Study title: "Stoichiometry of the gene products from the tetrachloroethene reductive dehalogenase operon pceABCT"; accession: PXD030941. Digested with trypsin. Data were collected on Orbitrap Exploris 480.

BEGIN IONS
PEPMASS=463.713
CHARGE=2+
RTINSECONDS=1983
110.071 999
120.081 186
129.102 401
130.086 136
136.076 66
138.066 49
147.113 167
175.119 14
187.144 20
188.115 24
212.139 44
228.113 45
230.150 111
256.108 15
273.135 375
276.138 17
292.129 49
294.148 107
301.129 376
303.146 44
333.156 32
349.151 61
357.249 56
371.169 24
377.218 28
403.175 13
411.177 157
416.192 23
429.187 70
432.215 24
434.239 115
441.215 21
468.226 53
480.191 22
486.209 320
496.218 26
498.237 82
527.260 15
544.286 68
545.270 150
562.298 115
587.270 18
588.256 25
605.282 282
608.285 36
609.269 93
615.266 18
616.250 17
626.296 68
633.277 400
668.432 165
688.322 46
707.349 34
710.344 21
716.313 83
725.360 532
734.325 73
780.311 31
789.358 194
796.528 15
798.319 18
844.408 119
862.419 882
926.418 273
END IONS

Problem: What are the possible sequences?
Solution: HYQGFM(ox)K
P(correct): 99%

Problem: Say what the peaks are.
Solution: imm H = 110.071 | imm F = 120.081 | y1-H2O = 129.102 | y1-NH3 = 130.086 | imm Y = 136.076 | y1 = 147.113 | y2-CH4SO = 230.150 | a2 = 273.135 | y2-H2O = 276.138 | int. YQ = 292.129 | y2 = 294.148 | b2 = 301.129 | int. QGF = 333.156 | int. YQG = 349.151 | y3-CH4SO = 377.218 | b3-H2O = 411.177 | b3 = 429.187 | y4-CH4SO = 434.239 | y3 = 441.215 | int. QGFM(ox) = 480.191 | b4 = 486.209 | int. YQGF = 496.218 | y4 = 498.237 | y5-CH4SO = 562.298 | a5 = 605.282 | y5-NH3 = 609.269 | b5-H2O = 615.266 | b5-NH3 = 616.250 | y5 = 626.296 | b5 = 633.277 | b6-CH4SO = 716.313 | y6-CH4SO = 725.360 | b6 = 780.311 | y6 = 789.358 | p = 926.418

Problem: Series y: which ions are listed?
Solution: y1, y2, y3, y4, y5 and y6.

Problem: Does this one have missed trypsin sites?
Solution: It has none.

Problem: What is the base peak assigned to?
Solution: mz=110.071; ion=imm H; description=the immonium ion of histidine

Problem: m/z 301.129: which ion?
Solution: Peak at m/z 301.129, assigned b2: the first 2 residues (HY), charge 1+.